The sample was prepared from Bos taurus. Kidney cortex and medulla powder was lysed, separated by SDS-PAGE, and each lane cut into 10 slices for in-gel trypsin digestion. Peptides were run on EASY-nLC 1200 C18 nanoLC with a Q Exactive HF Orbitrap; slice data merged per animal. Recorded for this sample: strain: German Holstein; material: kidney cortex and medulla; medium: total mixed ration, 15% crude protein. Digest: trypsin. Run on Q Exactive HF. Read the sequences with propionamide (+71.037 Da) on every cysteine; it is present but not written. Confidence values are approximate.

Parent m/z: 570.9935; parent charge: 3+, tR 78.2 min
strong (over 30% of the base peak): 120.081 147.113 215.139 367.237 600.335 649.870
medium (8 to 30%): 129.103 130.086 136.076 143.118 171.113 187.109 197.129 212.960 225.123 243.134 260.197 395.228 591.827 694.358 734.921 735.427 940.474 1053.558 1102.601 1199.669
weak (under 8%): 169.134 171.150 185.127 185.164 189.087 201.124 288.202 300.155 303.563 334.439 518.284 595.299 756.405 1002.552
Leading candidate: ELGIVPTVIRDEELK
Match probability: 0.99
Modifications: none | Formula: C76H131N19O25 | Monoisotopic mass: 1709.9564 Da | Mass error: +1.4 ppm | Bonds covered: 8 of 14 | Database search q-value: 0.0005 | Protein: Probable aminopeptidase NPEPL1 (NPEPL1, A0AAF6DME4) | Protein positions: 207-221 | Protein's organism: Bos taurus | Observed mass: 1709.959 Da | Order not fixed by the main ion series: E1-L2, T7-D11
Labelled peaks:
600.34,y10^2+
215.14,a2
649.87,y11^2+
367.24,int(GIVP)
147.11,y1
143.12,int(LG-CO)
260.20,y2
197.13,int(VP)
1199.67,y10
129.10,y1-H2O
171.11,int(LG)
395.23,b4-H2O
130.09,y1-NH3
735.43,y13^2+ 13C
225.12,b2-H2O
243.13,b2
591.83,y10-NH3^2+
1102.60,y9
734.92,y13^2+
169.13,int(VP-CO)
518.28,y4
300.16,b3
201.12,int(TV)